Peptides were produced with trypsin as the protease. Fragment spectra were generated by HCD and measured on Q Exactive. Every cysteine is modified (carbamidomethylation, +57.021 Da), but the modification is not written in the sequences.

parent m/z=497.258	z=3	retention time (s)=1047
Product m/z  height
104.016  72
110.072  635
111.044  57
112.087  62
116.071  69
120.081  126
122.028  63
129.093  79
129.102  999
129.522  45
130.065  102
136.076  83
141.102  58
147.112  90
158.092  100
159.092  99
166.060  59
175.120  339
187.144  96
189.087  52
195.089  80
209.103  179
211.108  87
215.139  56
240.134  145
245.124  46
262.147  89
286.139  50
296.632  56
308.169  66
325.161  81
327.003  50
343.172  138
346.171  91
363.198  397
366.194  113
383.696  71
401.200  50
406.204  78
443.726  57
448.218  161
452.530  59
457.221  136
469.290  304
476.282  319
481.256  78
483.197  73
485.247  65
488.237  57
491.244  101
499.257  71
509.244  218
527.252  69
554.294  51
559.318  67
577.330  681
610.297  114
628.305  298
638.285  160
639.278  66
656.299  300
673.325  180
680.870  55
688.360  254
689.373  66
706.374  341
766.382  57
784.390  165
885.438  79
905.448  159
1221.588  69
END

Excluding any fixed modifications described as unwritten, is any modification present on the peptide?
No modifications to list.

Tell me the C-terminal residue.
Arginine, R.

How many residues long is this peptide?
13 amino acid residues.

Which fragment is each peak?
577.33 is y5 | 363.20 is y3 | 706.37 is y6 | 175.12 is y1 | 476.28 is y4 | 656.30 is b6 | 628.31 is a6 | 688.36 is y6-H2O | 509.24 is b5-H2O | 784.39 is b7 | 448.22 is b8-H2O++ | 638.29 is b6-H2O | 343.17 is b3 | 457.22 is b8++ | 158.09 is y1-NH3 | 187.14 is int. TL-CO | 346.17 is y3-NH3 | 262.15 is y2 | 325.16 is b3-H2O | 383.70 is b7-H2O++ | 527.25 is b5 | 559.32 is y5-H2O | 639.28 is b6-NH3 | 112.09 is imm R-NH3 | 488.24 is int. EKET | 766.38 is b7-H2O | 215.14 is int. TL | 680.87 is y12++ | 189.09 is int. TS | 245.12 is y2-NH3

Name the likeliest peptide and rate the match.
EGRPSEKETLTSR
Estimated confidence: 99%